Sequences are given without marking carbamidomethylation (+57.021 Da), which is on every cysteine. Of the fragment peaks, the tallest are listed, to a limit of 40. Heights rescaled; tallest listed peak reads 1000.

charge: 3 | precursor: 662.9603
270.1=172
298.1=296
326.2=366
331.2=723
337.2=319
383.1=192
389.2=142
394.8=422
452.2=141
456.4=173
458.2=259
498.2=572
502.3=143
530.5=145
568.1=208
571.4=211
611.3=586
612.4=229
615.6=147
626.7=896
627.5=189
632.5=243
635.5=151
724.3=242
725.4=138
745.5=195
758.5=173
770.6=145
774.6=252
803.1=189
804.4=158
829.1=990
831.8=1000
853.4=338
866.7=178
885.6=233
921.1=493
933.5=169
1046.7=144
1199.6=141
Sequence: not identified

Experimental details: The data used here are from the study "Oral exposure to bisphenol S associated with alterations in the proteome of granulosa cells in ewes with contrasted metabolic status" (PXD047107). The specimen is from Ovis aries. Conditions of this sample: strain: Ile-de-France; material: granulosa cells from preovulatory follicles; fraction: gel band 2. The proteins underwent trypsin digestion. Instrument used: LTQ Orbitrap Velos. Fragments were measured at unit resolution, so match them within 0.5 m/z.